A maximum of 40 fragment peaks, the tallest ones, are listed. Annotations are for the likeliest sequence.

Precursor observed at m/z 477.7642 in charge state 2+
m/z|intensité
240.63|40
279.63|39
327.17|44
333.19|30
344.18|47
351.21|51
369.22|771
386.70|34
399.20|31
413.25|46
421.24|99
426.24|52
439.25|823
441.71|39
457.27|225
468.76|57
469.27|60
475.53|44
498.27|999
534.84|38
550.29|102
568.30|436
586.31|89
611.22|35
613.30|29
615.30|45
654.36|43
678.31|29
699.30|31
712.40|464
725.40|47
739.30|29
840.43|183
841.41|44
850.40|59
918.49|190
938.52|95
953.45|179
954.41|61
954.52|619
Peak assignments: [(369.22, "y(3) +PPR"), (498.27, "y(4) +E"), (712.40, "y(5) +K(hib)"), (413.25, "y(6)++ +L"), (457.27, "b(3) +ELK(hib)"), (586.31, "b(4) +E"), (240.63, "y(4)-H2O++"), (439.25, "b(3)-H2O"), (568.30, "b(4)-H2O"), (468.76, "prec-H2O++"), (954.52, "prec")]
Interpretation: ELK(hib)EPPR (0.90)
PTMs: hydroxyisobutyrylation on K3 | Theoretical neutral mass: 953.5182 Da | Precursor mass error: -4.6 ppm | Cleavages seen: 4 of 6 | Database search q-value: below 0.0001 | Protein: Dihydrofolate reductase (Dhfr, P00375) | Protein positions: 79-85 | Taxon: Mus musculus | Residues the ladder does not order: P5-R7

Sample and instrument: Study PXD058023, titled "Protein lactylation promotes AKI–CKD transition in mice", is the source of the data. The sample analysed here came from Mus musculus. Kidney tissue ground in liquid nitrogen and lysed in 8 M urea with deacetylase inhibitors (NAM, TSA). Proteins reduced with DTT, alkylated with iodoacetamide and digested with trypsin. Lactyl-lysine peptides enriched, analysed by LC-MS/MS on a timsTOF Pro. The digest was prepared with trypsin. Acquisition was done on timsTOF Pro. Processing: isotope clusters collapsed and converted to charge 1; other peaks left as measured.